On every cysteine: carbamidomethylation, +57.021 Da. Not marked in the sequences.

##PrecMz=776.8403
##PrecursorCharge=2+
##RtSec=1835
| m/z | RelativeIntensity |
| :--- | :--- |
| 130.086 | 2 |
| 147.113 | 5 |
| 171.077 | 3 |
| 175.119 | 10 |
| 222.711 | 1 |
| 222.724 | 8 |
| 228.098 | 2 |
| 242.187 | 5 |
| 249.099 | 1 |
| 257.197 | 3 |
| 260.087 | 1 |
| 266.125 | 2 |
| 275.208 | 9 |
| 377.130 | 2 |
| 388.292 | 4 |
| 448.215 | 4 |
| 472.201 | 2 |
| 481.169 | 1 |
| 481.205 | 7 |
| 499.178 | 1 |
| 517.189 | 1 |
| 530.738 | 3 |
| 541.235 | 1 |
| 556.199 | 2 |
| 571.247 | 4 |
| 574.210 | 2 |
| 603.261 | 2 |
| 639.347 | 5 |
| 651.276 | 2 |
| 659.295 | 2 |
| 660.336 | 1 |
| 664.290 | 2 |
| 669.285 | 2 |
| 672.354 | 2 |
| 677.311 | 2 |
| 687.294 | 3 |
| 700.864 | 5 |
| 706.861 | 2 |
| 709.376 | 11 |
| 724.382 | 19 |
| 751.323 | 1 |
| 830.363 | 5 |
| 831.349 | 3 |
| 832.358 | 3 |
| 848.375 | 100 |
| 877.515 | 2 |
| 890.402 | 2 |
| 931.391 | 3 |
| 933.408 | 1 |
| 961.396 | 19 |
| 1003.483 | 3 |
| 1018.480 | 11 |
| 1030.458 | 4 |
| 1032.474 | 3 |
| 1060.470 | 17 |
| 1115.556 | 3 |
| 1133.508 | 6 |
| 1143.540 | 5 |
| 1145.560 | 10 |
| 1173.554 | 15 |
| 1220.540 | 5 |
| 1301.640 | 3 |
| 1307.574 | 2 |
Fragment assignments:
175.119: y1 +R
448.215: y4 +ASD
664.290: y6 +SE
751.323: y7 +S
848.375: y8 +P
1018.480: y10 +GI
1133.508: y11 +D
1220.540: y12 +S
1307.574: y13 +S
830.363: y8-H2O
831.349: y8-NH3
228.098: b3-H2O
517.189: b6-H2O
574.210: b7-H2O
687.294: b8-H2O
260.087: int(SDG)
377.130: int(SSSD)
472.201: int(PSSEA)
Putative IDs:
1) GTSSSDGIPSSEASDR - high
Formula: C59H97N19O30; Calculated mass: 1551.6649 Da; Mass error: +0.8 ppm; Intensity explained: 44%; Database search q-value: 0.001; Taxon: Cajanus cajan; Measured neutral mass: 1551.666 Da; Termini: one end was not made by the enzyme; Order taken from the database: G1-S3, G7-I8, S11-E12, A13-D15

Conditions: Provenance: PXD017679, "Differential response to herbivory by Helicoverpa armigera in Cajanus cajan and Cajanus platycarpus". The sample was obtained from Cajanus cajan. Leaf proteomes of pod borer susceptible Cajanus cajan and resistant wild relative Cajanus platycarpus are compared after Helicoverpa armigera herbivory. The design likely includes control and herbivore-fed leaves at time points such as 96 h. Recorded for this sample: material: leaf. Digestion enzyme: trypsin. The mass spectrometer was Q Exactive HF.